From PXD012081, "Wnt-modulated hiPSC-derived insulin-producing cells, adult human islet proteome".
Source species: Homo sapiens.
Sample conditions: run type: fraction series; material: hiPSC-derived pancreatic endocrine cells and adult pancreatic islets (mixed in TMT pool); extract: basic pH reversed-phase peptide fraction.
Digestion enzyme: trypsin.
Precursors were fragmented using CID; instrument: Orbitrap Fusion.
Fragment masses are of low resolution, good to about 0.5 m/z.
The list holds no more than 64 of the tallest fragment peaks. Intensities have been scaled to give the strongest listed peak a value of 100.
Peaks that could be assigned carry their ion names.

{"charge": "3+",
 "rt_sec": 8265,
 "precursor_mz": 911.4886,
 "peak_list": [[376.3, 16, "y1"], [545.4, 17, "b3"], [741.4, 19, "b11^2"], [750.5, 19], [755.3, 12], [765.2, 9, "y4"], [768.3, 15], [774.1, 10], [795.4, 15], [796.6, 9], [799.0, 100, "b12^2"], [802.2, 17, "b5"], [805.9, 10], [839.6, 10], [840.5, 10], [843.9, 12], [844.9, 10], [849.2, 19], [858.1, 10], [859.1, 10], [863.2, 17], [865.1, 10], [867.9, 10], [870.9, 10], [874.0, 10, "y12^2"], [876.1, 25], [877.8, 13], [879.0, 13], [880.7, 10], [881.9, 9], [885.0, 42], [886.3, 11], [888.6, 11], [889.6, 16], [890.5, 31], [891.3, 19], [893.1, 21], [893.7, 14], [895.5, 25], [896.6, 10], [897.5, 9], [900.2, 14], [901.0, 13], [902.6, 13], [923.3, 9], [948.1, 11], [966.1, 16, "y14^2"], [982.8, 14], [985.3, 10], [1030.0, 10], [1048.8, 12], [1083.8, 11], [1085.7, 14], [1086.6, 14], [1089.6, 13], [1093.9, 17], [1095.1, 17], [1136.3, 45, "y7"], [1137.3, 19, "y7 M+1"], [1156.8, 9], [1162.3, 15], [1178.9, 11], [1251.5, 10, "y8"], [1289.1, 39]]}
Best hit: [TMT6plex]-SLDQEIARPLEN[Deamidated]ENQEFLK[TMT6plex] - good, 90%; or [TMT6plex]-SLDQEIARPLENEN[Deamidated]QEFLK[TMT6plex] - speculative, 5%
The site of the modification is ambiguous.
Calculated monoisotopic mass: 2731.4434 Da; Mass error: +0.2 ppm; Bonds covered: 7 of 18; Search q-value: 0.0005; Protein match: Nestin (NES, P48681); Location: 790-808; Precursor neutral mass: 2731.444 Da; Residues whose order the peaks leave open: S1-D3, Q4-E5, I6-A7, R8-E11, E13-Q15, E16-L18